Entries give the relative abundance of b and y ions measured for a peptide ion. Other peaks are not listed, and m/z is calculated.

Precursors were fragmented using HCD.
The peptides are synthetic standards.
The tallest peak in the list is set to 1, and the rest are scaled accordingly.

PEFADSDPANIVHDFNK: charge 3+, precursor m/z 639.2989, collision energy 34
147.113 (0.41) y1+ / 227.103 (1.00) b2+ /
261.156 (0.18) y2+ / 330.659 (0.08) y5++ /
374.171 (0.31) b3+ / 380.193 (0.06) y6++ /
408.224 (0.25) y3+ / 445.208 (0.13) b4+ /
493.756 (0.06) y8++ / 523.251 (0.36) y4+ /
529.275 (0.04) y9++ / 560.235 (0.21) b5+ /
577.801 (0.58) y10++ / 635.315 (0.09) y11++ /
647.267 (0.06) b6+ / 660.310 (0.66) y5+ /
678.831 (0.04) y12++ / 736.344 (0.06) y13++ /
759.378 (0.57) y6+ / 762.294 (0.85) b7+ /
771.863 (0.08) y14++ / 845.397 (0.07) y15++ /
872.462 (0.20) y7+ / 986.505 (0.26) y8+ /
1044.427 (0.13) b10+ / 1057.542 (0.11) y9+ /
1154.595 (0.35) y10+ / 1471.681 (0.04) y13+

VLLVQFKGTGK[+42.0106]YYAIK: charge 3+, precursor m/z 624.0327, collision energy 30
147.113 (0.10) y1+ / 213.160 (0.68) b2+ /
260.197 (0.07) y2+ / 326.244 (0.17) b3+ /
331.234 (0.07) y3+ / 494.297 (0.06) y4+ /
585.830 (0.09) y10++ / 657.361 (0.06) y5+ /
659.364 (0.20) y11++ / 723.393 (0.33) y12++ /
772.927 (0.62) y13++ / 827.466 (0.02) y6+ /
829.469 (1.00) y14++ / 884.488 (0.06) y7+ /
886.011 (0.24) y15++ / 985.535 (0.04) y8+ /
1042.557 (0.30) y9+ / 1170.652 (0.11) y10+ /
1317.720 (0.08) y11+ / 1445.779 (0.02) y12+

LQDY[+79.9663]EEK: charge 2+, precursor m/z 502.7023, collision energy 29
147.113 (0.12) y1+ / 242.150 (0.17) b2+ /
276.155 (0.10) y2+ / 446.160 (0.07) y6++ /
648.228 (0.09) y4+ / 763.255 (1.00) y5+ /
891.313 (0.21) y6+

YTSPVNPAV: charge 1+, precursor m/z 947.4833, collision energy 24
286.176 (0.17) y3+ / 400.219 (0.37) y4+ /
548.271 (0.12) b5+ / 596.340 (0.82) y6+ /
662.314 (1.00) b6+ / 683.372 (0.35) y7+ /
759.367 (0.08) b7+ / 830.404 (0.41) b8+

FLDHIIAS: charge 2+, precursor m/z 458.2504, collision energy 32
106.050 (0.58) y1+ / 177.087 (0.38) y2+ /
257.126 (0.01) b4++ / 261.160 (0.08) b2+ /
313.668 (0.05) b5++ / 376.187 (0.02) b3+ /
513.246 (0.86) b4+ / 626.330 (1.00) b5+ /
655.341 (0.03) y6+ / 739.414 (0.28) b6+ /
768.425 (0.02) y7+ / 810.451 (0.06) b7+

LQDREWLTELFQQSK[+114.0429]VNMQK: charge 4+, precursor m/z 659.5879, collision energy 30
147.113 (0.30) y1+ / 242.150 (0.29) b2+ /
275.171 (0.23) y2+ / 406.212 (0.25) y3+ /
414.704 (0.30) b6++ / 431.234 (0.06) y6++ /
451.231 (0.07) y10+++ / 471.246 (0.28) b7++ /
474.750 (0.13) y7++ / 520.255 (0.66) y4+ /
521.769 (0.14) b8++ / 538.779 (0.10) y8++ /
586.291 (0.41) b9++ / 602.809 (0.17) y9++ /
619.323 (0.67) y5+ / 642.321 (0.28) b5+ /
642.833 (0.12) b10++ / 676.343 (0.61) y10++ /
716.367 (0.10) b11++ / 732.885 (0.47) y11++ /
797.406 (0.32) y12++ / 828.400 (1.00) b6+ /
841.420 (0.20) y19+++ / 847.930 (0.75) y13++ /
861.461 (0.36) y6+ / 941.484 (0.57) b7+ /
948.493 (0.74) y7+ / 1076.552 (0.40) y8+ /
1171.574 (0.24) b9+

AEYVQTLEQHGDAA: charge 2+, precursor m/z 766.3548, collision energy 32
161.092 (0.05) y2+ / 201.087 (0.93) b2+ /
364.150 (1.00) b3+ / 463.219 (0.13) b4+ /
470.199 (0.48) y5+ / 598.258 (0.12) y6+ /
727.301 (0.24) y7+ / 840.385 (0.26) y8+ /
941.432 (0.47) y9+ / 1069.491 (0.28) y10+ /
1168.559 (0.26) y11+ / 1331.623 (0.07) y12+

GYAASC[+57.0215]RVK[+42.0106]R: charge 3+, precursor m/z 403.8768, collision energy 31
175.119 (0.06) y1+ / 221.092 (0.08) b2+ /
292.129 (0.01) b3+ / 345.224 (0.02) y2+ /
380.716 (0.01) y5++ / 424.232 (0.09) y6++ /
444.293 (0.02) y3+ / 459.751 (0.27) y7++ /
495.269 (1.00) y8++

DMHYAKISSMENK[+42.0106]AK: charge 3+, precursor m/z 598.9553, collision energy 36
147.113 (0.25) y1+ / 218.150 (0.16) y2+ /
247.075 (0.03) b2+ / 381.694 (0.03) y6++ /
384.134 (1.00) b3+ / 388.255 (0.25) y3+ /
430.210 (0.03) b7++ / 473.726 (0.02) b8++ /
502.298 (0.39) y4+ / 547.197 (0.48) b4+ /
589.316 (0.06) y10++ / 618.234 (0.49) b5+ /
624.834 (0.03) y11++ / 631.341 (0.56) y5+ /
704.305 (0.03) b12++ / 706.366 (0.02) y12++ /
746.329 (0.13) b6+ / 762.381 (0.39) y6+ /
774.896 (0.03) y13++ / 849.413 (0.50) y7+ /
859.413 (0.03) b7+ / 936.445 (0.77) y8+ /
1049.530 (0.25) y9+ / 1177.625 (0.03) y10+

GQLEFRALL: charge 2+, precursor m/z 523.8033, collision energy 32
132.102 (0.11) y1+ / 186.087 (0.87) b2+ /
245.186 (0.04) y2+ / 299.171 (0.11) b3+ /
472.324 (0.11) y4+ / 619.393 (0.64) y5+ /
748.435 (0.81) y6+ / 802.421 (0.11) b7+ /
861.519 (1.00) y7+ / 915.505 (0.07) b8+

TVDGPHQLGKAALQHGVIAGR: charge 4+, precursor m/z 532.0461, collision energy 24
201.123 (0.14) b2+ / 316.150 (0.02) b3+ /
355.209 (0.02) y7++ / 416.262 (0.02) y4+ /
515.330 (0.01) y5+ / 518.611 (0.01) b15+++ /
537.618 (0.02) b16+++ / 546.817 (0.02) y11++ /
552.653 (0.01) y16+++ / 570.641 (0.01) b17+++ /
572.352 (0.05) y6+ / 585.004 (0.04) y17+++ /
604.011 (0.18) y18+++ / 639.375 (0.02) y13++ /
642.354 (1.00) y19+++ / 675.376 (0.04) y20+++ /
695.917 (0.01) y14++ / 708.883 (0.01) b14++ /
709.410 (0.02) y7+

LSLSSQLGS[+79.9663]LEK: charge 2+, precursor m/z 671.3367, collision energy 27
147.113 (0.29) y1+ / 201.123 (0.76) b2+ /
276.155 (0.11) y2+ / 314.207 (0.10) b3+ /
389.239 (0.08) y3+ / 401.239 (0.09) b4+ /
571.279 (0.29) y10++ / 613.259 (0.26) y5+ /
616.330 (0.12) b6+ / 726.343 (0.36) y6+ /
854.402 (0.09) y7+ / 941.434 (0.63) y8+ /
1028.466 (1.00) y9+ / 1141.550 (0.29) y10+ /
1228.582 (0.25) y11+